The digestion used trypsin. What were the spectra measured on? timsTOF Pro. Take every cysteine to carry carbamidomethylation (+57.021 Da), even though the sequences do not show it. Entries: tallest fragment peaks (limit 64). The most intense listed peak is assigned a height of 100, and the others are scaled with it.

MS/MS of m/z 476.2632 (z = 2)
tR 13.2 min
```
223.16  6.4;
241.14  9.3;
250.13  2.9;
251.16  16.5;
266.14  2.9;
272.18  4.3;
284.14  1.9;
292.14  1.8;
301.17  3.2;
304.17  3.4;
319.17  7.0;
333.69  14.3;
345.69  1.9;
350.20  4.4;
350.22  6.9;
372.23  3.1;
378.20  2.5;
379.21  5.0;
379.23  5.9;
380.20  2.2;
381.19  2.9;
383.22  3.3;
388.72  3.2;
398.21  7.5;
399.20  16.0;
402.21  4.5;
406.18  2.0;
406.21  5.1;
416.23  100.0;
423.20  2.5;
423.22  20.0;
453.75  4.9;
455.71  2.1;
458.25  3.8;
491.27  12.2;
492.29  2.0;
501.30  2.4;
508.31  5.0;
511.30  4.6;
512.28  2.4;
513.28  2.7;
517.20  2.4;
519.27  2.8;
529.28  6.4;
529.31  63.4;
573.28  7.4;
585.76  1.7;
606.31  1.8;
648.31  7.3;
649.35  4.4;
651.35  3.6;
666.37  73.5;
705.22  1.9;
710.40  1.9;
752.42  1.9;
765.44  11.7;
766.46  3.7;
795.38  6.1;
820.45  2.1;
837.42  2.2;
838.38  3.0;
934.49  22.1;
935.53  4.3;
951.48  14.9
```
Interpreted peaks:
- 319.17: y3 +SGR
- 416.23: y4 +P
- 529.31: y5 +L
- 666.37: y6 +H
- 333.69: y6(2+)
- 765.44: y7 +V
- 383.22: y7(2+)
- 423.22: b3 +WVH
- 398.21: y4-18
- 399.20: y4-17
- 511.30: y5-18
- 512.28: y5-17
- 649.35: y6-17
- 380.20: b7-18(2+)
Candidate peptides:
- WVHLPSGR (high)
Calculated mass: 950.5086 Da
Mass error: +3.4 ppm
Explained intensity: 58%
Measured neutral mass: 950.512 Da